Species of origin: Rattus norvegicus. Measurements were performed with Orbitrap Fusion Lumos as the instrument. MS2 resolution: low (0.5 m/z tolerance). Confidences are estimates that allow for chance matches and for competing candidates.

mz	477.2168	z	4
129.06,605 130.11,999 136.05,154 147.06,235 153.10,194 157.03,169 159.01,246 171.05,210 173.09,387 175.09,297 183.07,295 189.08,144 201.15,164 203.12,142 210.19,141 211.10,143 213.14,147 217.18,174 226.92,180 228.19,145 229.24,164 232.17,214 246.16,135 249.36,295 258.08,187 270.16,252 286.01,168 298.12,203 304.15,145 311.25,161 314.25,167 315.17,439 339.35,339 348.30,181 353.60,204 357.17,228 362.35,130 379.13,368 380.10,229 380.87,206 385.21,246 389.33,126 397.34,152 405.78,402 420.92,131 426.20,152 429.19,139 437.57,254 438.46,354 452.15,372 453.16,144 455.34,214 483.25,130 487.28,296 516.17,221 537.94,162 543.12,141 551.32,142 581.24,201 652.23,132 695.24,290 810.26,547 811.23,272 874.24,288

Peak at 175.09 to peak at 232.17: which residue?
The gap is 57.08, which matches glycine (G), residue mass 57.02.

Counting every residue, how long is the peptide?
16 amino acid residues.

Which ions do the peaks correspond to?
y1-H2O at 157.03; imm. W at 159.01; y1 at 175.09; b2-NH3 at 211.10; b2 at 228.19; y2 at 232.17; b3 at 357.17; y3 at 379.13; y8²⁺ at 487.28; y4 at 516.17; y9²⁺ at 537.94; y7 at 874.24

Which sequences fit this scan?
KVEWSSDTVDNEHM(+15.99)GR
Chance of being right: 99%

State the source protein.
E3 ubiquitin-protein ligase PPP1R11 (Ppp1r11, Q6MFY6), residues 41 to 56.